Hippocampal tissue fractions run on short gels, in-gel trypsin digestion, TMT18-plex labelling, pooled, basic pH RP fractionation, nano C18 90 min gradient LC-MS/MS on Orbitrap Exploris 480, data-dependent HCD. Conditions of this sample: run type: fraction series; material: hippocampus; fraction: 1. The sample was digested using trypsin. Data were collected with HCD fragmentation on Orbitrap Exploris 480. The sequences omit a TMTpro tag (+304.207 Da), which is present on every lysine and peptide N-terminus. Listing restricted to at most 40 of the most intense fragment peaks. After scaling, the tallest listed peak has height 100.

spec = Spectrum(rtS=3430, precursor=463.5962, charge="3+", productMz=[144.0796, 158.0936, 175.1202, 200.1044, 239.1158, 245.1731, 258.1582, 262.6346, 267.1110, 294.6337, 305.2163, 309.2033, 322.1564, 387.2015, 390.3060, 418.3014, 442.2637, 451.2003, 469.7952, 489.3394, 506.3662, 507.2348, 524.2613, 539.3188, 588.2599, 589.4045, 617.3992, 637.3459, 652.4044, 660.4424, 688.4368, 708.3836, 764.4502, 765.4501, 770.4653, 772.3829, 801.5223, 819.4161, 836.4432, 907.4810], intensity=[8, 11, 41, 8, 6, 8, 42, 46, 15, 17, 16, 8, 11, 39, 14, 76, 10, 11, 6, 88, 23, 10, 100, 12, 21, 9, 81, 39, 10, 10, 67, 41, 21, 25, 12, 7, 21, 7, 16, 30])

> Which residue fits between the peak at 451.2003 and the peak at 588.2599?
With a residue mass of 137.0589, histidine (H) matches the gap of 137.0596.

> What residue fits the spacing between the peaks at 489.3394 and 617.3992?
For a gap of 128.0598, the match is glutamine (Q), with residue mass 128.0586.

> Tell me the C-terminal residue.
That is arginine (R).

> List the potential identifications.
LAQALHEM(+15.99)R
Conf.: 99%

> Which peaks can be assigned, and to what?
y(1)+ = 175.12, y(2)+ = 322.16, y(3)+ = 451.20, y(4)+ = 588.26, y(4)++ = 294.63, y(6)+ = 772.38, b(1)+ = 418.30, b(2)+ = 489.34, b(3)+ = 617.40, b(4)+ = 688.44, b(5)+ = 801.52, b(6)++ = 469.80, y(1)-NH3+ = 158.09, y(2)-CH4SO+ = 258.16, y(3)-CH4SO+ = 387.20, y(4)-CH4SO+ = 524.26, y(4)-CH4SO++ = 262.63, y(5)-CH4SO+ = 637.35, y(6)-CH4SO+ = 708.38, y(7)-CH4SO+ = 836.44, y(8)-CH4SO+ = 907.48, a(1)+ = 390.31, a(3)+ = 589.40, a(4)+ = 660.44, parent-CH4SO+++ = 442.26, int(AQ) = 200.10, int(HE-CO) = 239.12, int(HE) = 267.11, intact tag = 305.22

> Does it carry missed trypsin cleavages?
Zero missed sites.

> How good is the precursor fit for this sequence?
The theoretical m/z is 463.5928, which gives an error of +7.3 ppm.

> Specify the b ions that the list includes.
b1, b2, b3, b4, b5 and b6.